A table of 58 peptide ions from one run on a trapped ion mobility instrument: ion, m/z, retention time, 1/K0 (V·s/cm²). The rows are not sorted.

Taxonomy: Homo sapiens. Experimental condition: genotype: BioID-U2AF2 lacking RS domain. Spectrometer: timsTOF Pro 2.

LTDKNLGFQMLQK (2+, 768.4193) RT 60.4 min; 1/K0 = 1.077
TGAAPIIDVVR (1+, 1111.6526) RT 62.3 min; 1/K0 = 1.422
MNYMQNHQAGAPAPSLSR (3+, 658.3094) RT 46.2 min; 1/K0 = 0.895
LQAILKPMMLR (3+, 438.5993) RT 66.1 min; 1/K0 = 0.814
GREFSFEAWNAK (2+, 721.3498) RT 59.2 min; 1/K0 = 1.019
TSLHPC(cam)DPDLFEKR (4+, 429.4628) RT 48.9 min; 1/K0 = 0.787
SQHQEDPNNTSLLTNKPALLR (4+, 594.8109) RT 56.5 min; 1/K0 = 0.925
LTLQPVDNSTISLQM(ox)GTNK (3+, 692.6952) RT 68.1 min; 1/K0 = 0.967
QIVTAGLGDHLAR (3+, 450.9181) RT 50.8 min; 1/K0 = 0.838
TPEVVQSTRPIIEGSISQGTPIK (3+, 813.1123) RT 67.4 min; 1/K0 = 1.068
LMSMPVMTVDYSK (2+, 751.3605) RT 74.8 min; 1/K0 = 1.007
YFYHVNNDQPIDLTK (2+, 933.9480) RT 60.6 min; 1/K0 = 1.130
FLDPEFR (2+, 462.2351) RT 59.6 min; 1/K0 = 0.852
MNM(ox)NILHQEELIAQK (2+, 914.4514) RT 58.2 min; 1/K0 = 1.198
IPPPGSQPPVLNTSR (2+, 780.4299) RT 53.6 min; 1/K0 = 1.045
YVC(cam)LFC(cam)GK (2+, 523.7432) RT 56.6 min; 1/K0 = 0.872
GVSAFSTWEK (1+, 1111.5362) RT 57.0 min; 1/K0 = 1.419
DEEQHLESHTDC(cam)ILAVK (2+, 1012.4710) RT 53.5 min; 1/K0 = 1.253
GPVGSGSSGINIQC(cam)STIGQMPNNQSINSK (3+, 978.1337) RT 66.8 min; 1/K0 = 1.023
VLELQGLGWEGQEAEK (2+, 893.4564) RT 75.5 min; 1/K0 = 1.123
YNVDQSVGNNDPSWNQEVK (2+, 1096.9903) RT 57.6 min; 1/K0 = 1.197
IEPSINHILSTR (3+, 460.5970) RT 58.4 min; 1/K0 = 0.828
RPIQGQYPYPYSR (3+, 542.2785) RT 43.2 min; 1/K0 = 0.860
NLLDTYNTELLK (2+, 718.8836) RT 76.9 min; 1/K0 = 1.025
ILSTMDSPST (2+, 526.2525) RT 53.1 min; 1/K0 = 0.864
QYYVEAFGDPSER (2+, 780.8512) RT 61.2 min; 1/K0 = 1.046
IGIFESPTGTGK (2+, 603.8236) RT 58.7 min; 1/K0 = 0.940
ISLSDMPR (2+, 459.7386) RT 55.6 min; 1/K0 = 0.806
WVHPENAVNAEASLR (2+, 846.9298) RT 54.8 min; 1/K0 = 1.118
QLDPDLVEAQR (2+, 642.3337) RT 54.6 min; 1/K0 = 0.971
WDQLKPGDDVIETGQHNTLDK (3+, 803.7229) RT 57.7 min; 1/K0 = 1.047
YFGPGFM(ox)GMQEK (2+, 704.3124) RT 59.7 min; 1/K0 = 0.992
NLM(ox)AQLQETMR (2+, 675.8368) RT 57.4 min; 1/K0 = 0.991
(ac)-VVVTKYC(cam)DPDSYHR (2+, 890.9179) RT 49.2 min; 1/K0 = 1.110
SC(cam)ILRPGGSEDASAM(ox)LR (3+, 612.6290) RT 47.4 min; 1/K0 = 0.886
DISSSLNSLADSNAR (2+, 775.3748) RT 65.5 min; 1/K0 = 1.050
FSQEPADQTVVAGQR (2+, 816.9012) RT 43.5 min; 1/K0 = 1.059
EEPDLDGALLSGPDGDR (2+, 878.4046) RT 69.9 min; 1/K0 = 1.086
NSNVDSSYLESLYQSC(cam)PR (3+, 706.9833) RT 71.5 min; 1/K0 = 0.978
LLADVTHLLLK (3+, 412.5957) RT 80.5 min; 1/K0 = 0.790
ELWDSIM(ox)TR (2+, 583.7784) RT 63.1 min; 1/K0 = 0.914
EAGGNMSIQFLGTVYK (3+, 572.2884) RT 79.8 min; 1/K0 = 0.871
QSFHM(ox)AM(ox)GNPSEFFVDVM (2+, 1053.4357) RT 86.3 min; 1/K0 = 1.199
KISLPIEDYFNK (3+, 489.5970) RT 74.8 min; 1/K0 = 0.805
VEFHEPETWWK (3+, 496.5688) RT 65.5 min; 1/K0 = 0.811
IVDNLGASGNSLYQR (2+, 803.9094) RT 56.4 min; 1/K0 = 1.064
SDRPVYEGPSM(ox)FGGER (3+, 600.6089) RT 46.3 min; 1/K0 = 0.834
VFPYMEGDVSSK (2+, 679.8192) RT 60.1 min; 1/K0 = 0.984
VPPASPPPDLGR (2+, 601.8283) RT 45.9 min; 1/K0 = 0.923
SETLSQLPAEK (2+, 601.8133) RT 44.7 min; 1/K0 = 0.942
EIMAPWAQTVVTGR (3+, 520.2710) RT 76.7 min; 1/K0 = 0.875
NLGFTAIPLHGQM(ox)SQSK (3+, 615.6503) RT 60.1 min; 1/K0 = 0.910
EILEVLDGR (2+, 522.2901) RT 67.1 min; 1/K0 = 0.866
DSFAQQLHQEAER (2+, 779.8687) RT 47.5 min; 1/K0 = 1.079
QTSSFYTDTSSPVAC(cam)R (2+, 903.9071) RT 52.4 min; 1/K0 = 1.101
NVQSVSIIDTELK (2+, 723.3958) RT 67.1 min; 1/K0 = 1.045
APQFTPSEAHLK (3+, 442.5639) RT 43.1 min; 1/K0 = 0.794
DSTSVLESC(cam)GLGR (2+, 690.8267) RT 57.1 min; 1/K0 = 0.993